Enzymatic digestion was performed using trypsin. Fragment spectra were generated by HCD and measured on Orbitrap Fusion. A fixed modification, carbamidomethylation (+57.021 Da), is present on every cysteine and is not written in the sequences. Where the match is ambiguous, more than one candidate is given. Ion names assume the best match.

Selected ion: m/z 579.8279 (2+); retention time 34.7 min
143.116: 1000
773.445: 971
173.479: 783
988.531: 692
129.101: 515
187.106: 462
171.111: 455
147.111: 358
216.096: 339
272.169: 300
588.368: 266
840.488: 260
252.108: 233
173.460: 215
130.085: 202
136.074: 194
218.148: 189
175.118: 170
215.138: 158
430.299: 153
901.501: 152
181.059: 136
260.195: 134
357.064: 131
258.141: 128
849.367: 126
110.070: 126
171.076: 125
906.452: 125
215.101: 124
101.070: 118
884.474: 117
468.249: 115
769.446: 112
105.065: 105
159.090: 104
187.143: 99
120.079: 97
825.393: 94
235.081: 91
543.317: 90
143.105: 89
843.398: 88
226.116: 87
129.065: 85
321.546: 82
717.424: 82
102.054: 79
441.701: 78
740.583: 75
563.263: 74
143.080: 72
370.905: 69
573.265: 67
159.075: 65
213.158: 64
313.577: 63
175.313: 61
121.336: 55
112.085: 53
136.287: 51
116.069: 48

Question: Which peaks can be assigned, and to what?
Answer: 147.111: y1; 260.195: y2; 430.299: y4; 588.368: y6; 773.445: y8; 901.501: y9; 988.531: y10; 171.111: b2; 258.141: b3; 129.101: y1-H2O; 130.085: y1-NH3; 884.474: y9-NH3; 143.116: a2; 216.096: internal-SAG; 101.070: immonium Q

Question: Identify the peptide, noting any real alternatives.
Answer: AVSQGQSAGLIK
Assignment confidence: almost certain, 99%

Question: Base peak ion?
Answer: The peak at m/z 143.116 belongs to a2, i.e. the first 2 residues (AV), charge 1+, minus CO.

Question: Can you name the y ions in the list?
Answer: y1, y2, y4, y6, y8, y9 and y10.

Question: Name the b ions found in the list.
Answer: b2 and b3.

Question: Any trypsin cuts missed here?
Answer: Zero missed sites.